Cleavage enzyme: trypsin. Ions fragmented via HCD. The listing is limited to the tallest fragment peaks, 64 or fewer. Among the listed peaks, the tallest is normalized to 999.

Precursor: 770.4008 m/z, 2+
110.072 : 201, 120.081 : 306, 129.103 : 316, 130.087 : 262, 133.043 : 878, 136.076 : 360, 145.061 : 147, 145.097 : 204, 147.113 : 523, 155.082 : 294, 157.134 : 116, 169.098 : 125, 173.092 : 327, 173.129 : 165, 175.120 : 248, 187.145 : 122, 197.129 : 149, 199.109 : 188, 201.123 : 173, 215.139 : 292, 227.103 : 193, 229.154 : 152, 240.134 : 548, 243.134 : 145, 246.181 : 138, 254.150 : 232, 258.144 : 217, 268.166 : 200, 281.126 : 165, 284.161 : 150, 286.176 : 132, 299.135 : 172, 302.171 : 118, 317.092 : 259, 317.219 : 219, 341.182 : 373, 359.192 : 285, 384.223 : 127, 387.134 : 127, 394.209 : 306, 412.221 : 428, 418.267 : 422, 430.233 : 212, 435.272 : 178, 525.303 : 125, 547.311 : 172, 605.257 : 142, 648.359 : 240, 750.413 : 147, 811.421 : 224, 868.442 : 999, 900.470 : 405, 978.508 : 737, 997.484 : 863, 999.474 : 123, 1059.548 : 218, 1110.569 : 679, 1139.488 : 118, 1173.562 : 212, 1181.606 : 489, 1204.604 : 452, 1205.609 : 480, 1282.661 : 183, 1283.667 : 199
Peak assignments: 868.442 [y8]; 997.484 [y9]; 1110.569 [y10]; 240.134 [b3-H2O]; 147.113 [y1]; 1181.606 [y11]; 412.221 [b5-H2O]; 418.267 [y4]; 341.182 [b4-H2O]; 136.076 [imm. Y]; 173.092 [int(TA)]; 129.103 [y1-H2O]; 155.082 [int(TA-H2O)]; 215.139 [int(LT)]; 359.192 [b4]; 130.087 [y1-NH3]; 648.359 [y6]; 811.421 [y7]; 317.219 [y3]; 258.144 [b3]; 430.233 [b5]; 145.097 [int(TA-CO)]; 268.166 [int(LTA-H2O)]; 1283.667 [y12+i]; 1282.661 [y12]; 201.123 [int(SL)]; 547.311 [y5]; 173.129 [int(SL-CO)]; 229.154 [y2-NH3]; 284.161 [int(SLT-H2O)]; 197.129 [int(LT-H2O)]; 145.061 [b2]; 243.134 [int(LE)]; 246.181 [y2]; 286.176 [int(LTA)]; 525.303 [b6-H2O]; 187.145 [int(LT-CO)]; 302.171 [int(SLT)]
Proposed sequence: GSLTALEGYTETAVK
Posterior probability: 99%
PTMs: none | Chemical formula: C67H110N16O25 | Mass error: +2.8 ppm | Precursor neutral mass: 1538.787 Da | Order not shown by the fragments: G1-S2
Looks chimeric with: SSC[+57.0215]PEPMTVDFIR/2 at m/z 769.86, with 175.120 [y1]; 435.272 [y3]; 750.413 [y6]; 978.508 [y8]; 1204.604 [y10]